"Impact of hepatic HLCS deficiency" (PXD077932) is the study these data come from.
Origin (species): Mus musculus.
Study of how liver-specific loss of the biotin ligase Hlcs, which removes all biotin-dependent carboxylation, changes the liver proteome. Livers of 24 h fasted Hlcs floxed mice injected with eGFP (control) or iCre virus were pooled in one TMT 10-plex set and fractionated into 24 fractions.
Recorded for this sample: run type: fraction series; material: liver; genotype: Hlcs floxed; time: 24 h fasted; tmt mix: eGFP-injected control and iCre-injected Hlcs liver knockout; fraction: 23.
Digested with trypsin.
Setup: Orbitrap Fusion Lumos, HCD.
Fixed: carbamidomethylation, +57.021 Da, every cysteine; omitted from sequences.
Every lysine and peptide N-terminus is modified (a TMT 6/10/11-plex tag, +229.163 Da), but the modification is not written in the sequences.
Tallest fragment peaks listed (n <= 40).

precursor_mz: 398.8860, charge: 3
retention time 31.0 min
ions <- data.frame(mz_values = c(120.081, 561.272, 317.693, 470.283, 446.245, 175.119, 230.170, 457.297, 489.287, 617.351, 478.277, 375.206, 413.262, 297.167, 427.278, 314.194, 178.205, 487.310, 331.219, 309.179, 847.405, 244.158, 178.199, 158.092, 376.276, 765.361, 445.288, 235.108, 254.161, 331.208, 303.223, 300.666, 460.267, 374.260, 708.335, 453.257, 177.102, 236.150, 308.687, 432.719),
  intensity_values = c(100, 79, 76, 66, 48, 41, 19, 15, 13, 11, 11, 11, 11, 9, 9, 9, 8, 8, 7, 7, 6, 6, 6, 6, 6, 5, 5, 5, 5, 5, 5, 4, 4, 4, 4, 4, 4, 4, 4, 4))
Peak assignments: immonium F (120.08); y1-NH3 (158.09); y1 (175.12); whole tag (230.17); y4^2 (244.16); a1 (303.22); y5-NH3^2 (309.18); y2-NH3 (314.19); y5^2 (317.69); b1 (331.22); y6^2 (375.21); y3-NH3 (413.26); y7^2 (432.72); b2 (446.25); internal-FGVR (460.27); y4-NH3 (470.28); y4 (487.31); b3 (561.27); y5-NH3 (617.35); b4 (708.34); b5 (765.36); y7-NH3 (847.41)
Ranked matches: {"TDDFGVRR": 0.99}
Modifications: only the fixed ones
Molecular formula: C48[13C]4H84N15[15N]O16
Calculated mass: 1193.6356 Da
Error: +0.5 ppm
Explained intensity: 81%
Cleavages seen: 6 of 7
Taxon: Mus musculus
Observed mass: 1193.636 Da